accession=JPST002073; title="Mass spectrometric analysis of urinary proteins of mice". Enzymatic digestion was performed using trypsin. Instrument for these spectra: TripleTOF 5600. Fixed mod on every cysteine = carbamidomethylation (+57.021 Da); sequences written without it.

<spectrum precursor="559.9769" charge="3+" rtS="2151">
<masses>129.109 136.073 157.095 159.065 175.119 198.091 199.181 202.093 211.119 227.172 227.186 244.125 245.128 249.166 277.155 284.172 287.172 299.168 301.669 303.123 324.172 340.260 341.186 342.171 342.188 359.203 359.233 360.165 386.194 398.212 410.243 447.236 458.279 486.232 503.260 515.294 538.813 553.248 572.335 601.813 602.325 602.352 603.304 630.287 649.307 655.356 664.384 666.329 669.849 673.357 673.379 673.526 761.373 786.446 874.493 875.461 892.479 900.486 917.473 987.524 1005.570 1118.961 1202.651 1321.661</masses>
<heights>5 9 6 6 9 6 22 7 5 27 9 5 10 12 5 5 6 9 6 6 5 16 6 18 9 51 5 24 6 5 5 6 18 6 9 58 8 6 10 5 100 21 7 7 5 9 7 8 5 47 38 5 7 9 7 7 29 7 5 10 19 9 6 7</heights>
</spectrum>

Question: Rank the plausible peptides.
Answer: LLIYSTSNLASGVPSR [99%]

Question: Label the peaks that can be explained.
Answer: 136.07 imm(Y); 157.10 internal-GV; 175.12 y1; 199.18 a2; 227.17 b2; 245.13 y2-NH3; 277.16 internal-IY; 301.67 y6 2+; 340.26 b3; 341.19 y3-H2O; 342.17 y3-NH3; 359.20 y3; 458.28 y4; 515.29 y5; 572.34 b5-H2O; 602.33 y6; 655.36 y7-H2O; 669.85 y13 2+; 673.36 y7; 673.38 b6-H2O; 786.45 y8; 875.46 b8-NH3; 892.48 b8; 900.49 y9; 987.52 y10; 1005.57 b9; 1202.65 b12-H2O; 1321.66 y13-NH3

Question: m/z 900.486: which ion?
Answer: m/z 900.486 is assigned as y9, that is, the last 9 residues (NLASGVPSR), charge 1+.